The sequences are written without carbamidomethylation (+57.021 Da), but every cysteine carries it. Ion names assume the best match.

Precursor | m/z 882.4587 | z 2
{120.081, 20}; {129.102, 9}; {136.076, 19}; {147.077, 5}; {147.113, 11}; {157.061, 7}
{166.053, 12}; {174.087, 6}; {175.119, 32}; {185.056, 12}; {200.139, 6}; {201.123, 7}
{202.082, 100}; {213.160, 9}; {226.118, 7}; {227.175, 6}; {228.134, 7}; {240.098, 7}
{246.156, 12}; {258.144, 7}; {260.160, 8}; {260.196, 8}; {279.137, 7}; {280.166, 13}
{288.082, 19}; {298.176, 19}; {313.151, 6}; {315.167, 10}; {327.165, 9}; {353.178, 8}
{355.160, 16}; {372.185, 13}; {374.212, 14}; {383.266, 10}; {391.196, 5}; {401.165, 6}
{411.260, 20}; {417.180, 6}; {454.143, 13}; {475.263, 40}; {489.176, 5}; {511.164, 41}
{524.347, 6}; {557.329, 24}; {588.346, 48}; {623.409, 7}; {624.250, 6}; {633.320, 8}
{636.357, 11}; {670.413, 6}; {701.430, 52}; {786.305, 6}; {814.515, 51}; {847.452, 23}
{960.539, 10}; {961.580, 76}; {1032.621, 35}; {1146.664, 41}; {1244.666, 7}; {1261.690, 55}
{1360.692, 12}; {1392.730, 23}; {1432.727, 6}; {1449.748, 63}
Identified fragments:
  175.12 y1 +R
  246.16 y2 +A
  374.21 y3 +Q
  475.26 y4 +T
  588.35 y5 +L
  701.43 y6 +L
  814.52 y7 +L
  961.58 y8 +F
  1032.62 y9 +A
  1146.66 y10 +N
  1261.69 y11 +D
  1392.73 y12 +M
  1449.75 y13 +G
  202.08 b2 +SN
  315.17 b3 +L
  372.19 b4 +G
  1244.67 y11-NH3
  1432.73 y13-NH3
  185.06 b2-NH3
  355.16 b4-NH3
  786.31 b8-NH3
  174.09 a2
  200.14 internal-NL-CO
  227.18 internal-LL
  228.13 internal-NL
  417.18 internal-LGMD
  120.08 imm F
Proposed peptide: SNLGMDNAFLLLTQAR - very strong, 99%
Elemental formula: C76H126N22O24S
Calculated monoisotopic mass: 1762.9036 Da
Share of listed intensity explained: 65%
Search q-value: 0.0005
Protein: BTB/POZ domain-containing protein 2 (LOC118273811, A0A9R0DBK5)
Protein's organism: Spodoptera frugiperda
Precursor neutral mass: 1762.903 Da
Residues whose order the peaks leave open: S1-N2

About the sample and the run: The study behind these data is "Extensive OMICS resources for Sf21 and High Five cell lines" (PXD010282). The study's record names Spodoptera frugiperda and Trichoplusia ni. Recorded for this sample: strain: Sf21; material: cells; extract: tryptic peptides, high pH reversed-phase prefractionated; method: MaxQuant Andromeda peak list, HCD FTMS. The enzyme used for digestion was trypsin. Multiply charged fragments may be listed at their singly charged m/z, since the data were charge-deconvoluted.